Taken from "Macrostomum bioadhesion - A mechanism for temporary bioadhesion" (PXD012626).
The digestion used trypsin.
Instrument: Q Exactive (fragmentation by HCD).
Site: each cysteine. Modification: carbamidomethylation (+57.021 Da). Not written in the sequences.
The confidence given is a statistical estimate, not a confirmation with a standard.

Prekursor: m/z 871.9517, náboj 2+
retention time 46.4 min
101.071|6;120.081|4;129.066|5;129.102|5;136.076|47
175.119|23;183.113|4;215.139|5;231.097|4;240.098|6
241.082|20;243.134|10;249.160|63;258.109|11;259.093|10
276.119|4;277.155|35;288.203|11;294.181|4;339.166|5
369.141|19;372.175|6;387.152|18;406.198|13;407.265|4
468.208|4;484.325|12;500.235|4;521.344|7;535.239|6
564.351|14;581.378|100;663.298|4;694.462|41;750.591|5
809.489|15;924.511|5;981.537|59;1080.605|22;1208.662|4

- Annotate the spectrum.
  175.119  y1 +R
288.203  y2 +L
484.325  y4 +PV
581.378  y5 +P
694.462  y6 +I
809.489  y7 +D
924.511  y8 +D
981.537  y9 +G
1080.605  y10 +V
1208.662  y11 +Q
277.155  b2 +YL
406.198  b3 +E
535.239  b4 +E
663.298  b5 +Q
564.351  y5-NH3
249.160  a2
215.139  int(LE-CO)
231.097  int(EE-CO)
240.098  int(EQ-H2O)
241.082  int(EE-H2O)
243.134  int(LE)
258.109  int(EQ)
259.093  int(EE)
294.181  int(PPV)
369.141  int(EEQ-H2O)
372.175  int(LEE)
387.152  int(EEQ)
407.265  int(IPPV)
500.235  int(LEEQ)
101.071  immonium Q
136.076  immonium Y

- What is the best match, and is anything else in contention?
  YLEEQVGDDIPPVLR
Estimated confidence: almost certain, 99%

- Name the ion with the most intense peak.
  The signal at m/z 581.378 is annotated y5: the last 5 residues (PPVLR), charge 1+.

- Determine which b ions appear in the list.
  b2, b3, b4 and b5.